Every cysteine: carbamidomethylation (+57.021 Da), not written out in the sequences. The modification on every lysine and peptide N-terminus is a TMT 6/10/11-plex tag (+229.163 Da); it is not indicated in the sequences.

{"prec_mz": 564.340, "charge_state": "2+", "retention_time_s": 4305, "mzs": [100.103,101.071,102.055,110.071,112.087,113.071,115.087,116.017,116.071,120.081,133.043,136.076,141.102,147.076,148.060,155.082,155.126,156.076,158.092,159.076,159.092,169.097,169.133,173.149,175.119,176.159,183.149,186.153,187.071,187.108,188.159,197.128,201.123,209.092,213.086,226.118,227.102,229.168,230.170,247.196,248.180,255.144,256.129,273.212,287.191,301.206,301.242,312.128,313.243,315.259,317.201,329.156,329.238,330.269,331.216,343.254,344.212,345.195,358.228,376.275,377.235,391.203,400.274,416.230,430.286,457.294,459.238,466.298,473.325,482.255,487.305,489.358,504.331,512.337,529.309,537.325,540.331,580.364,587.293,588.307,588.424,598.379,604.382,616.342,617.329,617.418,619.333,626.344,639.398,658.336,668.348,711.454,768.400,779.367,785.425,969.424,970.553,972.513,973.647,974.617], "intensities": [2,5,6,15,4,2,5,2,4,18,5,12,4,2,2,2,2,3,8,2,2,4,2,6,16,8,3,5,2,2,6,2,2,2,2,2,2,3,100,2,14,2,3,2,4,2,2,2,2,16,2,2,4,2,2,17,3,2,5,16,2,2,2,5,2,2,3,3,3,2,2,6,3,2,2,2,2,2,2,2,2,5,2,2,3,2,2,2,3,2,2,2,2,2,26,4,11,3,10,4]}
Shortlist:
- LPASLANGR | 98%
Modifications: only the fixed ones | Calculated mass: 1126.6661 Da | Cleavages seen: 5 of 8 | Protein: Fc gamma binding protein (FCGBP, A0A3Q2I7S8) | Residues: 262-270 | Protein's organism: Equus caballus | Measured neutral mass: 1126.665 Da
Fragment assignments: imm(R-NH3) = 112.087; y1-NH3 = 158.092; y1 = 175.119; cleaved tag = 230.170; a1 = 315.259; y3-NH3 = 329.156; b1 = 343.254; b4-H2O = 580.364; b4 = 598.379; y6 = 617.329; b5 = 711.454; y8-NH3 = 768.400; y8 = 785.425

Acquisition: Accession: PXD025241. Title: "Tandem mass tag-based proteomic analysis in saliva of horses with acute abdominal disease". Biological source: Equus caballus. Experimental condition: material: saliva; mixed conditions: acute abdominal disease and healthy horses with pooled internal standard. Digestion: trypsin. Tandem mass spectra were obtained on Q Exactive Plus.